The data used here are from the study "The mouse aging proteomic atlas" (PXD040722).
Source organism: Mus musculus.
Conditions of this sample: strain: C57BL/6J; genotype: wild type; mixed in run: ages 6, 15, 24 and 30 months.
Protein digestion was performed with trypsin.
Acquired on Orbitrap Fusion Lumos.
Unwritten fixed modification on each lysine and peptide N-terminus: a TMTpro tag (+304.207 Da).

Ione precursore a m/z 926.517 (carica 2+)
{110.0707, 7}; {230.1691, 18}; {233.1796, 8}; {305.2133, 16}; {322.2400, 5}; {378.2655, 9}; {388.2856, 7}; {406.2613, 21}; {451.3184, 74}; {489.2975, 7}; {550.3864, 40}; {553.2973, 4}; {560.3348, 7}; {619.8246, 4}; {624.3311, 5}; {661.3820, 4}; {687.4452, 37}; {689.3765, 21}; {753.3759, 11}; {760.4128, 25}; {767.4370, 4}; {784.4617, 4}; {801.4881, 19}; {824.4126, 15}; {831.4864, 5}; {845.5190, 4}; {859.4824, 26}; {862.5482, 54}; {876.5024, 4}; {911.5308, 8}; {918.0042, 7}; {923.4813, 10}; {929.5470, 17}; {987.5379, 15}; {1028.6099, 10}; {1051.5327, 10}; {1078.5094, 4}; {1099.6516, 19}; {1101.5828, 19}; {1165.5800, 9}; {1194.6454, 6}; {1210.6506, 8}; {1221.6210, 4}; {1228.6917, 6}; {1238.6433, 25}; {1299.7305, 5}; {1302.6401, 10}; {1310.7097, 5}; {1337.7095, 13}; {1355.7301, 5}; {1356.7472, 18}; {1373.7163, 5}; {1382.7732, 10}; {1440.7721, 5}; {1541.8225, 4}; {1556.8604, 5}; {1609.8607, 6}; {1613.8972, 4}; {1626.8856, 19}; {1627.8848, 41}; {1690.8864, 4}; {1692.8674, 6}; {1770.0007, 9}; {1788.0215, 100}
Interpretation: TM[+15.9949]AEAVQNHVK
P(correct): 99%
Lower-ranked matches: none
Mods: oxidation on M2; Molecular formula: C67[13C]14H136N18[15N]4O24S; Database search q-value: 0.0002; Protein: Thioredoxin reductase 2, mitochondrial (Txnrd2, Q9JLT4); Position in protein: 127-137; Taxon: Mus musculus
Peaks accounted for:
{110.0707, 7} [H immonium]; {230.1691, 18} [?]; {233.1796, 8} [?]; {305.2133, 16} [tag ion]; {322.2400, 5} [?]; {378.2655, 9} [a1]; {388.2856, 7} [?]; {406.2613, 21} [b1]; {451.3184, 74} [y1]; {489.2975, 7} [b2-CH4SO]; {550.3864, 40} [y2]; {553.2973, 4} [b2]; {560.3348, 7} [b3-CH4SO]; {619.8246, 4} [?]; {624.3311, 5} [b3]; {661.3820, 4} [?]; {687.4452, 37} [y3]; {689.3765, 21} [b4-CH4SO]; {753.3759, 11} [b4]; {760.4128, 25} [b5-CH4SO]; {767.4370, 4} [?]; {784.4617, 4} [y4-NH3]; {801.4881, 19} [y4]; {824.4126, 15} [b5]; {831.4864, 5} [?]; {845.5190, 4} [?]; {859.4824, 26} [b6-CH4SO]; {862.5482, 54} [?]; {876.5024, 4} [?]; {911.5308, 8} [?]; {918.0042, 7} [prec-NH3²⁺]; {923.4813, 10} [b6]; {929.5470, 17} [y5]; {987.5379, 15} [b7-CH4SO]; {1028.6099, 10} [y6]; {1051.5327, 10} [b7]; {1078.5094, 4} [?]; {1099.6516, 19} [y7]; {1101.5828, 19} [b8-CH4SO]; {1165.5800, 9} [b8]; {1194.6454, 6} [?]; {1210.6506, 8} [?]; {1221.6210, 4} [?]; {1228.6917, 6} [y8]; {1238.6433, 25} [b9-CH4SO]; {1299.7305, 5} [y9]; {1302.6401, 10} [b9]; {1310.7097, 5} [?]; {1337.7095, 13} [b10-CH4SO]; {1355.7301, 5} [?]; {1356.7472, 18} [?]; {1373.7163, 5} [?]; {1382.7732, 10} [y10-CH4SO]; {1440.7721, 5} [?]; {1541.8225, 4} [?]; {1556.8604, 5} [?]; {1609.8607, 6} [?]; {1613.8972, 4} [?]; {1626.8856, 19} [?]; {1627.8848, 41} [?]; {1690.8864, 4} [?]; {1692.8674, 6} [?]; {1770.0007, 9} [?]; {1788.0215, 100} [?]